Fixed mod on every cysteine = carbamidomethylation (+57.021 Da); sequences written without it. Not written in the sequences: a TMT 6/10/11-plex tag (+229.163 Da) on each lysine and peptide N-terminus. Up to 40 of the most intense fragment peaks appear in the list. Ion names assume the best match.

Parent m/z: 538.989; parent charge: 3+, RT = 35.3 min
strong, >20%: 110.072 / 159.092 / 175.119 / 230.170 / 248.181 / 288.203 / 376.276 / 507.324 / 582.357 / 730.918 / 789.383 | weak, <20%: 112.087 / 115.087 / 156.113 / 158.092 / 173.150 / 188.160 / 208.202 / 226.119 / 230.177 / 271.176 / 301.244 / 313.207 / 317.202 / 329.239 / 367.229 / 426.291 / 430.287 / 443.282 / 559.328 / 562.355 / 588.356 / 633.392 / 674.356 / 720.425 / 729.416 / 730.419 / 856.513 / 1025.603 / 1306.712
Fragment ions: {"376.276": "y1", "562.355": "y2", "633.392": "y3", "317.202": "y3++", "720.425": "y4", "329.239": "b1", "443.282": "b2", "582.357": "b3-NH3", "301.244": "a1", "112.087": "immonium R-NH3", "159.092": "immonium W", "230.170": "whole tag"}
What it could be:
1) VNRPQASAWK | firm
Modified residues: only the fixed ones
Elemental formula: C67[13C]8H121N19[15N]2O18
Theoretical neutral mass: 1613.9408 Da
Explained intensity: 34%
Cleavages seen: 6 of 9
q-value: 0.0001

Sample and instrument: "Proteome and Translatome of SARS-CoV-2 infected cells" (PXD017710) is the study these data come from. This sample is of Homo sapiens origin. Conditions of this sample: run type: fraction series; material: cells; fraction: 8. Protein digestion was performed with trypsin. Precursors were fragmented using HCD; instrument: Q Exactive HF.